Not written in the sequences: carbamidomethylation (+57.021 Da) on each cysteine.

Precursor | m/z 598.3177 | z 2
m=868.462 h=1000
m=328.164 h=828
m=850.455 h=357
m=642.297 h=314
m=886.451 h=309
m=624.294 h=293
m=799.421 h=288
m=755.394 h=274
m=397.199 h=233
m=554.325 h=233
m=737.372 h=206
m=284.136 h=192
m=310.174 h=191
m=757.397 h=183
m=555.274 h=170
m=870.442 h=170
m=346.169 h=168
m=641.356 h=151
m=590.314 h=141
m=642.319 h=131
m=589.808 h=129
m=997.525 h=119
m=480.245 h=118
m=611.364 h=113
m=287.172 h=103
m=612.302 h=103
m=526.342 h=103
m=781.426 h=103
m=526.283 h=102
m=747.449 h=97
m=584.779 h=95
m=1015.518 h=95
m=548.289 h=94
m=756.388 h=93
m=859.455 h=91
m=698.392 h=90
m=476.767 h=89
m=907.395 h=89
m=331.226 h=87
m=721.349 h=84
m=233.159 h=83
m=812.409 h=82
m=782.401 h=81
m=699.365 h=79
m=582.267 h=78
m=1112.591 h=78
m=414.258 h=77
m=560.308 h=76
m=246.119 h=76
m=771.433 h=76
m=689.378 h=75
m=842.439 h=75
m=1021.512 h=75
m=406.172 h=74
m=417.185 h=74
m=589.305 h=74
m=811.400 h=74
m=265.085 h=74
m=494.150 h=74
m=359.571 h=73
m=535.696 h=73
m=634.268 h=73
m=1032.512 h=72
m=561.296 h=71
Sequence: T[Dehydrated]PFLLSGTSYK
Estimated confidence: 55%
Other possibilities: TPFLLS[Dehydrated]GTSYK (prob. 25%); anything else (prob. 20%)
The doubt is over which residue is modified.
Measured neutral mass: 1194.621 Da
Interpreted peaks for the leading candidate: y2 (310.174); b3 (328.164); y3 (397.199); y4-H2O (480.245); y10-NH3^2 (548.289); b5 (554.325); y5 (555.274); parent-H2O^2 (589.305); parent-NH3^2 (589.808); parent-NH3^2 13C (590.314); y6-H2O (624.294); b6 (641.356); y6 (642.319); b7 (698.392); y7-H2O (737.372); y7 (755.394); a8 (771.433); b8-H2O (781.426); b8 (799.421); y8-H2O (850.455); y8 (868.462); b9 (886.451); y9-H2O (997.525); y10 (1112.591)

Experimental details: Conditions of this sample: organism: Macaca fascicularis; material: sperm. The protease here was trypsin. Data were collected on timsTOF Pro.